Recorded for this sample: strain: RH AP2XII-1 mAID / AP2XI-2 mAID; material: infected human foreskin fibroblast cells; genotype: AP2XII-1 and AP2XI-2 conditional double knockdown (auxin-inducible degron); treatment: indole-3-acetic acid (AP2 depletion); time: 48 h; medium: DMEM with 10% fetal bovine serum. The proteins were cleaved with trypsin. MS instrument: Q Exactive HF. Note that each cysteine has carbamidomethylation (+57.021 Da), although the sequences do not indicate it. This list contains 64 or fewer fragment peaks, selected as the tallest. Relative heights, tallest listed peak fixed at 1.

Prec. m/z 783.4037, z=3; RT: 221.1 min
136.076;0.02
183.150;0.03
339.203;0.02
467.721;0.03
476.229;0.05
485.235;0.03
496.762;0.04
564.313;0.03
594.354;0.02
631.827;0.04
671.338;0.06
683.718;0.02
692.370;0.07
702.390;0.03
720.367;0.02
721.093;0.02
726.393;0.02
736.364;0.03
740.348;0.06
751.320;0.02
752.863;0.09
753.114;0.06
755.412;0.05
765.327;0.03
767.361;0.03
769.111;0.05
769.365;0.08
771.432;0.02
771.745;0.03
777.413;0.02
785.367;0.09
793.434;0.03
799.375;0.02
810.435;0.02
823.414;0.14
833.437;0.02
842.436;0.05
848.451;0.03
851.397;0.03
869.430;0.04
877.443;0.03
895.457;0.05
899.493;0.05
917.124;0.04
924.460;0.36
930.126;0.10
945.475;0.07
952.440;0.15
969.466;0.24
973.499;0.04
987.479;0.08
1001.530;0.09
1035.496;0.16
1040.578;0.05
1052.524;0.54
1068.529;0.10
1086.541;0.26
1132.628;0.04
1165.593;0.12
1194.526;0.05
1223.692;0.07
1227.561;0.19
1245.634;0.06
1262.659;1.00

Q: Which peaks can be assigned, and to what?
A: y4 at 564.313, y5 +Q at 692.370, y6 +M at 823.414, y7 +T at 924.460, y8 +Q at 1052.524, y9 +I at 1165.593, y10 +P at 1262.659, y10(2+) at 631.827, b6 at 671.338, b7 +N at 785.367, b9 +TT at 987.479, b10 +V at 1086.541, y8-NH3 at 1035.496, y10-NH3 at 1245.634, b3-H2O at 339.203, b7-H2O at 767.361, b9-H2O at 969.466, b9-H2O(2+) at 485.235, b10-H2O at 1068.529, prec-H2O(3+) at 777.413

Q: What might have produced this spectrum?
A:
1. KLDDQANTTVPIQTMQEFLR (0.99)

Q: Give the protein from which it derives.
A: Dynein light intermediate chain (BN1205_004200, A0A125YHE0, Toxoplasma gondii), residues 513 to 532.